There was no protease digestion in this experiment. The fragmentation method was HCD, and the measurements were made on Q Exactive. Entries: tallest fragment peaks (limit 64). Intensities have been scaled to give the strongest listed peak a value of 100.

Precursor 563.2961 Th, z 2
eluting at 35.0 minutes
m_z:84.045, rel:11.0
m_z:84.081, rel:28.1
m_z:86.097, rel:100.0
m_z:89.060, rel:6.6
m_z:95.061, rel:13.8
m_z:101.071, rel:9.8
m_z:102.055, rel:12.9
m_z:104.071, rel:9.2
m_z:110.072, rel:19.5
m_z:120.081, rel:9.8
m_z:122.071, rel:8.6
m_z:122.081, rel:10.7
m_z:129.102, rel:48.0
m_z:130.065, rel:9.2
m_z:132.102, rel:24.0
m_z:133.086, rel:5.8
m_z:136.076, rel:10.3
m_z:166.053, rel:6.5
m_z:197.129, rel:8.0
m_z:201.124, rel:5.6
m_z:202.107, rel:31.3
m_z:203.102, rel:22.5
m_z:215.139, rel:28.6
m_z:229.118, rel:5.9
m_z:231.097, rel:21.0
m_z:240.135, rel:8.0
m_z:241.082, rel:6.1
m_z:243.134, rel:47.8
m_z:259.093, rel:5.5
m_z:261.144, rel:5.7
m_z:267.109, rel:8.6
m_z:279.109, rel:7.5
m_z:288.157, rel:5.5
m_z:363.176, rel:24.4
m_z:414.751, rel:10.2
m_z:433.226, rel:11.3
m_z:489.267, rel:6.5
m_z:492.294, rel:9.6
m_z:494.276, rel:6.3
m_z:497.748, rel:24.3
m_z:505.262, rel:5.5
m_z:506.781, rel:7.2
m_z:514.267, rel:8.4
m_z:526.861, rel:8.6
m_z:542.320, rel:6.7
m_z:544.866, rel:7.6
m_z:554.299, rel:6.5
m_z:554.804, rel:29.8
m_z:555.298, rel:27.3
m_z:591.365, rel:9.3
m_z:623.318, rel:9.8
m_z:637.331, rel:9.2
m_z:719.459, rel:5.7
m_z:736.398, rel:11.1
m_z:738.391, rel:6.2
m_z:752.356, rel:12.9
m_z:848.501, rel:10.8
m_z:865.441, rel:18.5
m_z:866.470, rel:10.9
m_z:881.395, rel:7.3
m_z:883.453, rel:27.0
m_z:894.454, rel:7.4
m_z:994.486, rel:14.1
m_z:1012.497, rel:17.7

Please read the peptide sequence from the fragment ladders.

Given a precursor m/z of 563.2961 and a charge of 2+, the neutral mass equals 1124.578 Da.

The y ladder begins at 19.018 (water plus a proton) and is read from the C-terminus:
y1 132.102: +113.084 = L/I
y2 261.144: +129.042 = E
y? 883.453: +622.309 = an unresolved gap
y? 1012.497: +129.044 = E
What is left from the last y ion to MH+: 113.09 = L/I

The b series is read from the N-terminus and starts from a proton (1.007):
b2 243.134: +242.127 = a gap consistent with E + L/I, or K + N
b? 637.331: +394.197 = an unresolved gap
b? 736.398: +99.067 = V
b? 865.441: +129.043 = E
b? 994.486: +129.045 = E
How far from the last b ion to MH+ minus water? 113.09 = L/I

That gives LE(394.197 Da)VEEL; these steps do not settle the rest. Each L may be isoleucine.

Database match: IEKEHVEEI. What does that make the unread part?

394.197 = KEH (calculated 394.196)
Peptide mass: 1124.571 Da (calculated).

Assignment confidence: highly likely, 90%
Matched peaks:
| m/z | ion |
|---|---|
| 132.102 | y1 |
| 261.144 | y2 |
| 883.453 | y7 |
| 1012.497 | y8 |
| 243.134 | b2 |
| 637.331 | b5 |
| 736.398 | b6 |
| 865.441 | b7 |
| 433.226 | b7^2 |
| 994.486 | b8 |
| 497.748 | b8^2 |
| 215.139 | a2 |
| 494.276 | int(KEHV) |
| 84.045 | imm(E-H2O) |
| 84.081 | imm(K-NH3) |
| 86.097 | imm(L/I) |
| 102.055 | imm(E) |
| 110.072 | imm(H) |